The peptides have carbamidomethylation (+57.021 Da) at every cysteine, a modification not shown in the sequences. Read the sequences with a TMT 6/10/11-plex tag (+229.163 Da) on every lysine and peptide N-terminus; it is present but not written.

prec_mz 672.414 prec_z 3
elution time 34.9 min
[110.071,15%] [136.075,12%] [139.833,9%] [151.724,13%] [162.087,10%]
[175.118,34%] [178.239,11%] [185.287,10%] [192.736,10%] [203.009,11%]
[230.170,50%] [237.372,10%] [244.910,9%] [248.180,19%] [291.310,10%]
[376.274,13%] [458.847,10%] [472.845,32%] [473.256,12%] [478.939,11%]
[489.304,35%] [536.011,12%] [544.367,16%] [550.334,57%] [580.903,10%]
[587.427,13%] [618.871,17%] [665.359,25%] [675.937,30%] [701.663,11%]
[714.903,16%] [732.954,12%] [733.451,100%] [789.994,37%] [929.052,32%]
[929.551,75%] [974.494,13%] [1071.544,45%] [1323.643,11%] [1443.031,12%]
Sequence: KKPPPDDIYVR (confident)
Modifications: only the fixed ones; Bonds covered: 7 of 10; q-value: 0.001; Measured neutral mass: 2014.220 Da; Order taken from the database: P4-D6, Y9-V10
Fragment annotation:
[110.071,15%] [unassigned] [136.075,12%] [imm Y] [139.833,9%] [unassigned] [151.724,13%] [unassigned] [162.087,10%] [unassigned]
[175.118,34%] [y1] [178.239,11%] [unassigned] [185.287,10%] [unassigned] [192.736,10%] [unassigned] [203.009,11%] [unassigned]
[230.170,50%] [cleaved tag] [237.372,10%] [unassigned] [244.910,9%] [unassigned] [248.180,19%] [unassigned] [291.310,10%] [unassigned]
[376.274,13%] [unassigned] [458.847,10%] [unassigned] [472.845,32%] [b2++] [473.256,12%] [unassigned] [478.939,11%] [unassigned]
[489.304,35%] [unassigned] [536.011,12%] [unassigned] [544.367,16%] [unassigned] [550.334,57%] [y4] [580.903,10%] [unassigned]
[587.427,13%] [b1] [618.871,17%] [unassigned] [665.359,25%] [y5] [675.937,30%] [b6++] [701.663,11%] [unassigned]
[714.903,16%] [y10++] [732.954,12%] [unassigned] [733.451,100%] [b7++] [789.994,37%] [b8++] [929.052,32%] [unassigned]
[929.551,75%] [unassigned] [974.494,13%] [y8] [1071.544,45%] [y9] [1323.643,11%] [unassigned] [1443.031,12%] [unassigned]

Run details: The sample analysed here came from Felis catus. The sample: material: kidney cortex. The digesting enzyme was trypsin. The mass spectrometer was Orbitrap Fusion Lumos.